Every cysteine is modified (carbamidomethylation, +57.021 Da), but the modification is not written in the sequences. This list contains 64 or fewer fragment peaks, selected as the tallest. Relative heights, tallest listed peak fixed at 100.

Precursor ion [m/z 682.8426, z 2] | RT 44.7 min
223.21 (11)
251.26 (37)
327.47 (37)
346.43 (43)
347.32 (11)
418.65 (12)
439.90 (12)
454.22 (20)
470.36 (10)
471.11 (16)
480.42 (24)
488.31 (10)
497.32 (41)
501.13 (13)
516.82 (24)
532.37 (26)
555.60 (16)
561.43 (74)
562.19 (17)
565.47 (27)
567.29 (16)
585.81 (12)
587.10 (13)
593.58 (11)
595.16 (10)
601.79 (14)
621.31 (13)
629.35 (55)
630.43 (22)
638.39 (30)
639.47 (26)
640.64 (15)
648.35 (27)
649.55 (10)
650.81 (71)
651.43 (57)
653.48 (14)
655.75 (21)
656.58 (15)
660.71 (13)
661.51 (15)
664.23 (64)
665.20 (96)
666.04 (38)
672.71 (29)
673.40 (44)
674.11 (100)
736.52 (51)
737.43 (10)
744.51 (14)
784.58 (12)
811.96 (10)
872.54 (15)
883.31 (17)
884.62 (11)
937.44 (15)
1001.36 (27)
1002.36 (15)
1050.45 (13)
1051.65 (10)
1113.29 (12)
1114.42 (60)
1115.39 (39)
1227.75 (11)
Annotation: a2 at 223.21, b2 at 251.26, b5 at 621.31, y5 at 629.35, y5 iso1 at 630.43, parent-H2O^2+ at 674.11, b6 at 736.52, b6 iso1 at 737.43, y6 at 744.51, y7 at 872.54, b7 at 883.31, y8 at 1001.36, y8 iso1 at 1002.36, y9 at 1114.42, y9 iso1 at 1115.39, y10 at 1227.75
Possible identities:
1) HLIEQDFPGM(+15.99)R(+6.02) (0.85)
2) HLIEQDFP(+15.99)GMR(+6.02) (0.15)
The peaks do not settle the modification site.
Chemical formula: C53[13C]6H91N17O18S; Precursor mass error: +4.1 ppm; Matched intensity: 30%; Cleavages seen: 7 of 10; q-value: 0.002; Taxon: Mus musculus; Precursor neutral mass: 1363.671 Da; Residues whose order the peaks leave open: P8-R11

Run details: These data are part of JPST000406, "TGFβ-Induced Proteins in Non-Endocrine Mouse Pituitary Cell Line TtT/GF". Material from Mus musculus was analysed. The protease used was trypsin. The measurements were made on LTQ Orbitrap. Fragment masses are of low resolution, good to about 0.5 m/z.